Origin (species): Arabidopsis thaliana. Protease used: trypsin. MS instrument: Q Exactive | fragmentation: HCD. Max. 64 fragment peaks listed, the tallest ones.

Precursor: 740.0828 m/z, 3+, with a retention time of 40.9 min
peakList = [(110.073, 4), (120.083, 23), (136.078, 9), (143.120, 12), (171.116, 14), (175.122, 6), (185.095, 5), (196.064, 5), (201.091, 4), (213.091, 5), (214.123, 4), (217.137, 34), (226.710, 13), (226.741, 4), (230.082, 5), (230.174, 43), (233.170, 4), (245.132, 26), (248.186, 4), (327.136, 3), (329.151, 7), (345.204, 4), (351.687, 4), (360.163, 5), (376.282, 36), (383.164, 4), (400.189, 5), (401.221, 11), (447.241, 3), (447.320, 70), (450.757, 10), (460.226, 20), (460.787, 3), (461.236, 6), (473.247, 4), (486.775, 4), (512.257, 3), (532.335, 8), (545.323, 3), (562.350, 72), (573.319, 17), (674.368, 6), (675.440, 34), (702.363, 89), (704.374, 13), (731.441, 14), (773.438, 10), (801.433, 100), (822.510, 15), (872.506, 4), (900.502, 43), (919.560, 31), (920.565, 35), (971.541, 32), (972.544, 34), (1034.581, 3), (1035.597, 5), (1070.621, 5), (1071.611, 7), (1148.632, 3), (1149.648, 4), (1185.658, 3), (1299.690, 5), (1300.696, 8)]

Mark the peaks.
y1	376.282
y2	447.320
y3	562.350
y4	675.440
y5	822.510
y6	919.560
y7	1034.581
y8	1148.632
b1	345.204
b3	573.319
b4	702.363
b5	801.433
b6	900.502
b7	971.541
b8	1070.621
b10	1299.690
a3	545.323
a4	674.368
a5	773.438
a6	872.506
internal VA-CO	143.120
internal VA	171.116
internal DP-CO	185.095
internal DP	213.091
internal VN	214.123
internal PF-CO	217.137
internal ND	230.082
internal PF	245.132
internal NDP	327.136
internal VND	329.151
internal DPF	360.163
internal AVND	400.189
internal DPFI	473.247
immonium F	120.083
whole tag	230.174
y6+i	920.565
b7+i	972.544
b8+i	1071.611

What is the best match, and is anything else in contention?
(tmt)-DDIEVVAVNDPFIDAK(tmt)
Certainty: high

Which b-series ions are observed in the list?
b1, b3, b4, b5, b6, b7, b8 and b10.

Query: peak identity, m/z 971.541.
The ion observed at m/z 971.541 is b7. It represents the first 7 residues (DDIEVVA), charge 1+.

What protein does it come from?
Glyceraldehyde-3-phosphate dehydrogenase GAPCP1, chloroplastic (GAPCP1, Q9SAJ6), residues 109 to 124; it is shared, with other genes numbering 5.